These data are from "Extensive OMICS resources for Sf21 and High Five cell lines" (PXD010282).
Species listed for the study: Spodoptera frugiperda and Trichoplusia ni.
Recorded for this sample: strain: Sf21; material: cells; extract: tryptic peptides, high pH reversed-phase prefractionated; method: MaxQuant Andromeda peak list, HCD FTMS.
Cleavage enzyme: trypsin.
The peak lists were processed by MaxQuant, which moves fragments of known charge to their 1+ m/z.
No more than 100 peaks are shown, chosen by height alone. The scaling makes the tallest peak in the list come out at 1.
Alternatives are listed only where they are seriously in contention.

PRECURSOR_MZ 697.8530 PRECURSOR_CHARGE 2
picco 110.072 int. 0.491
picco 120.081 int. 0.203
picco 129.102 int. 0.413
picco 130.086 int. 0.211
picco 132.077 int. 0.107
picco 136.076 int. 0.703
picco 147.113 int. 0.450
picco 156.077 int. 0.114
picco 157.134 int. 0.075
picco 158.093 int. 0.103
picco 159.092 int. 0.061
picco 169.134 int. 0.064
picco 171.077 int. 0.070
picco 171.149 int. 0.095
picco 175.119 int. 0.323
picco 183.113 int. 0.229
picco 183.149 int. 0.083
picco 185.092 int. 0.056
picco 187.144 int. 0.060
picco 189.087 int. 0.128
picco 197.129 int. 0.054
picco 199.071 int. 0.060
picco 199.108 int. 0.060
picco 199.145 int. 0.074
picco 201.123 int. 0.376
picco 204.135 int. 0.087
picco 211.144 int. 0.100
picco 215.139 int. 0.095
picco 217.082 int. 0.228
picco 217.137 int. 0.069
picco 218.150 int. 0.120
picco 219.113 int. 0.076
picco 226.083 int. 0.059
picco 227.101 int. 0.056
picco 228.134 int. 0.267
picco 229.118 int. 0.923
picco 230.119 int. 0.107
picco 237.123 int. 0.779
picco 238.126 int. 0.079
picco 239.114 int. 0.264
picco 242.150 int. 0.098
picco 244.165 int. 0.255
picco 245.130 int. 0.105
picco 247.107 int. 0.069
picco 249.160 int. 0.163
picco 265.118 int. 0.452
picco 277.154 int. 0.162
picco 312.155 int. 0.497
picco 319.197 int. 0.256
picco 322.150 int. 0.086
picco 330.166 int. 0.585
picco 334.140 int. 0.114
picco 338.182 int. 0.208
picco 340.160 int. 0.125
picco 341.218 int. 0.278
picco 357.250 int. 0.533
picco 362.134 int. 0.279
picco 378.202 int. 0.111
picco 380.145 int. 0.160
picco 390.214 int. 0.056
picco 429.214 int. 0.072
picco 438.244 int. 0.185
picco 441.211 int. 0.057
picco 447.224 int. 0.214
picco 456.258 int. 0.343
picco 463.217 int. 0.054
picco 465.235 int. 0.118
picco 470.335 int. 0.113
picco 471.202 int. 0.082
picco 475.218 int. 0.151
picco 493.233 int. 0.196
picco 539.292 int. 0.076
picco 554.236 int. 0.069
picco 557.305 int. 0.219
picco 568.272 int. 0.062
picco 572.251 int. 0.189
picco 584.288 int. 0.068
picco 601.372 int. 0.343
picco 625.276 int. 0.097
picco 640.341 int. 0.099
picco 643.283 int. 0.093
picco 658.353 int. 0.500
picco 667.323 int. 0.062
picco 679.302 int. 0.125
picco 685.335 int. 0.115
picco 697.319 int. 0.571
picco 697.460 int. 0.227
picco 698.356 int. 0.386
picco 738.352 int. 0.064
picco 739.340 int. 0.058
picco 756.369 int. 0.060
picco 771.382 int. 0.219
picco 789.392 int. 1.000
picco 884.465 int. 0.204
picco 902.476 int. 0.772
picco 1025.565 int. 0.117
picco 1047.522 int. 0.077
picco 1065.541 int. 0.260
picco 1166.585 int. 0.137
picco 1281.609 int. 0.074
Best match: LDTYLMTTHTAK
Estimated probability: 0.99
Calculated mass: 1393.6912 Da
Precursor mass error: +0.2 ppm
Matched intensity: 66%
Observed mass: 1393.691 Da
Residues the ladder does not order: none
Annotation: imm H (110.07); y1-H2O (129.10); y1-NH3 (130.09); imm Y (136.08); y1 (147.11); int(DT-CO) (189.09); int(DT-H2O) (199.07); a2 (201.12); int(DT) (217.08); int(LM-CO) (217.14); y2 (218.15); b2 (229.12); b2 M+1 (230.12); int(TY-CO) (237.12); int(TY-CO) M+1 (238.13); int(TH) (239.11); int(LM) (245.13); int(TY-H2O) (247.11); int(YL-CO) (249.16); int(TY) (265.12); int(YL) (277.15); b3-H2O (312.16); y3 (319.20); int(TTH-H2O) (322.15); b3 (330.17); int(TTH) (340.16); int(DTY-H2O) (362.13); int(TYL) (378.20); int(DTY) (380.15); y4-H2O (438.24); int(TTHT) (441.21); int(LMTT) (447.22); y4 (456.26); a4 (465.24); int(MTTH) (471.20); b4-H2O (475.22); b4 (493.23); y5-H2O (539.29); y5 (557.31); y6-H2O (640.34); y6 (658.35); y7-H2O (771.38); y7 (789.39); y8-H2O (884.47); y8 (902.48); y9-H2O (1047.52); y9 (1065.54); y10 (1166.59); y11 (1281.61)